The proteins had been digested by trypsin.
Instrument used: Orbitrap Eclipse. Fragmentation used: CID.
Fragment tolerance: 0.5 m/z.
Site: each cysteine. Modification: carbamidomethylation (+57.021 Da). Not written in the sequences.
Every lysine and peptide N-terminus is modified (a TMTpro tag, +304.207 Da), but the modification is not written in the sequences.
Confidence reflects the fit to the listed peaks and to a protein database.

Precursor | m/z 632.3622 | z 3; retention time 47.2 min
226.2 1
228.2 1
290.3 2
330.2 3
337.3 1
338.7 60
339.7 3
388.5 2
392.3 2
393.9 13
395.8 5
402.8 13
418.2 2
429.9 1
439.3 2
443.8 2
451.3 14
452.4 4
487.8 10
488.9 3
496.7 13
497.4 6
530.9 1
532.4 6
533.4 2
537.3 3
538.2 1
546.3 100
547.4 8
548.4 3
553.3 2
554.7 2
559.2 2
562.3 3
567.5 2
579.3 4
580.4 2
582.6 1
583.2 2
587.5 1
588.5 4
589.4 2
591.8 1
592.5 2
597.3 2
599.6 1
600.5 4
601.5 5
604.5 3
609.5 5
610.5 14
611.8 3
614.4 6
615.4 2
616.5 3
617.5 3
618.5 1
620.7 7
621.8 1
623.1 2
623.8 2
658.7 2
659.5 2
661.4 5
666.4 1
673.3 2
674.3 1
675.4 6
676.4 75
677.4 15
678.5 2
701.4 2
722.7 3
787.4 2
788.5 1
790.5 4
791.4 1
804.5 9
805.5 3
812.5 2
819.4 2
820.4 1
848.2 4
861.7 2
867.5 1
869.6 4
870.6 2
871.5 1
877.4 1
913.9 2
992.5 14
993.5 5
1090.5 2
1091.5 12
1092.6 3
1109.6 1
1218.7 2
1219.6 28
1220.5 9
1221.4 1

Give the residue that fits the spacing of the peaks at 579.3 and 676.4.
Taking the difference yields 97.1, in agreement with proline (P), residue mass 97.1.

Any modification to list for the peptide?
Nope.

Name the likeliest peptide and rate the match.
- SLGVESDVQPQK - 0.99

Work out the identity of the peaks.
546.3 -> b8^2 | 676.4 -> y3 | 338.7 -> y3^2 | 1219.6 -> b9 | 677.4 -> y3 isotope | 610.5 -> b9^2 | 451.3 -> y1 | 992.5 -> b7 | 402.8 -> y4^2 | 496.7 -> b7^2 | 1091.5 -> b8 | 487.8 -> b7-18^2 | 804.5 -> y4 | 1220.5 -> b9 isotope | 661.4 -> b4 | 993.5 -> b7 isotope | 790.5 -> b5 | 579.3 -> y2 | 805.5 -> y4 isotope | 1092.6 -> b8 isotope | 787.4 -> y4-17 | 439.3 -> b6^2 | 553.3 -> y7^2 | 580.4 -> y2 isotope | 791.4 -> b5 isotope | 788.5 -> y4-17 isotope

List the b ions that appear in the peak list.
b4, b5, b6, b7, b8 and b9.

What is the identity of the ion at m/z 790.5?
You are looking at b5 at m/z 790.5, which corresponds to the first 5 residues (SLGVE), charge 1+.

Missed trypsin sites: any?
It has none.

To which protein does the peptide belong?
Stonin-1 (STON1, Q9Y6Q2), residues 689 to 700.